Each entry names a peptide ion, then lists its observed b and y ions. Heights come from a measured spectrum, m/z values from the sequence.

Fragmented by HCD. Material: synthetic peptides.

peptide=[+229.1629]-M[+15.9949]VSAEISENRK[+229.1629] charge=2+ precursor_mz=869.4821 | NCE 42
376.276 = 999 "y1"
377.206 = 320 "b1"
488.293 = 140 "y6^2"
532.377 = 160 "y2"
588.333 = 110 "y8^2"
646.420 = 719 "y3"
763.386 = 150 "b5"
775.462 = 140 "y4"
862.494 = 360 "y5"
975.578 = 370 "y6"
1104.621 = 120 "y7"
1175.658 = 240 "y8"
1262.690 = 440 "y9"
1361.759 = 250 "y10"

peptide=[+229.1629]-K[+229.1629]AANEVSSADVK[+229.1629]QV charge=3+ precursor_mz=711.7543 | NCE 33
246.145 = 30 "y2"
294.218 = 40 "b1^2"
329.736 = 60 "b2^2"
365.255 = 130 "b3^2"
422.276 = 150 "b4^2"
486.798 = 999 "b5^2"
536.332 = 659 "b6^2"
579.848 = 340 "b7^2"
587.428 = 30 "b1"
603.403 = 250 "y3"
623.364 = 190 "b8^2"
658.882 = 120 "b9^2"
702.471 = 220 "y4"
716.396 = 440 "b10^2"
729.502 = 20 "b3"
765.930 = 70 "b11^2"
817.498 = 140 "y5"
843.545 = 20 "b4"
888.535 = 80 "y6"
944.559 = 40 "b12^2"
972.588 = 50 "b5"
975.567 = 100 "y7"
1062.599 = 220 "y8"
1071.656 = 30 "b6"
1158.688 = 20 "b7"
1161.668 = 50 "y9"
1290.710 = 10 "y10"
1404.753 = 10 "y11"
1431.784 = 10 "b10"

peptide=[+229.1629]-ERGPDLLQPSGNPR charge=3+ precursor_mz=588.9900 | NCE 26
175.119 = 20 "y1"
258.161 = 30 "b2^2"
272.172 = 40 "y2"
286.671 = 20 "b3^2"
314.164 = 140 "y6^2"
392.711 = 999 "b5^2"
443.236 = 20 "y4"
449.253 = 90 "b6^2"
505.795 = 180 "b7^2"
530.268 = 40 "y5"
569.825 = 779 "b8^2"
618.351 = 10 "b9^2"
627.321 = 609 "y6"
661.867 = 20 "b10^2"
690.378 = 30 "b11^2"
703.879 = 20 "y13^2"
747.399 = 180 "b12^2"
755.379 = 110 "y7"
784.415 = 10 "b5"
795.925 = 30 "b13^2"
868.464 = 50 "y8"
897.499 = 20 "b6"
981.548 = 370 "y9"
1010.583 = 40 "b7"
1138.642 = 40 "b8"

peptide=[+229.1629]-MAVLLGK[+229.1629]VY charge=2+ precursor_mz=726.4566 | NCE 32
361.211 = 490 "b1"
432.248 = 529 "b2"
531.316 = 799 "b3"
586.385 = 939 "b7^2"
635.920 = 999 "b8^2"
638.407 = 90 "y3"
644.400 = 669 "b4"
695.429 = 829 "y4"
757.484 = 589 "b5"
808.513 = 669 "y5"
814.506 = 150 "b6"
921.597 = 809 "y6"
1020.665 = 390 "y7"
1091.703 = 599 "y8"

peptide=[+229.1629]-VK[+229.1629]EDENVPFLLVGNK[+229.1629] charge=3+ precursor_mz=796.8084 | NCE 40
329.239 = 40 "b1"
343.752 = 20 "b2^2"
376.276 = 150 "y1"
408.273 = 30 "b3^2"
465.787 = 420 "b4^2"
490.319 = 110 "y2"
530.308 = 270 "b5^2"
547.340 = 529 "y3"
587.329 = 999 "b6^2"
636.864 = 430 "b7^2"
646.409 = 340 "y4"
685.390 = 100 "b8^2"
686.497 = 30 "b2"
758.924 = 110 "b9^2"
759.493 = 170 "y5"
872.577 = 70 "y6"
930.566 = 80 "b4"
1019.645 = 20 "y7"
1059.609 = 40 "b5"
1116.698 = 80 "y8"
1173.652 = 190 "b6"
1272.720 = 50 "b7"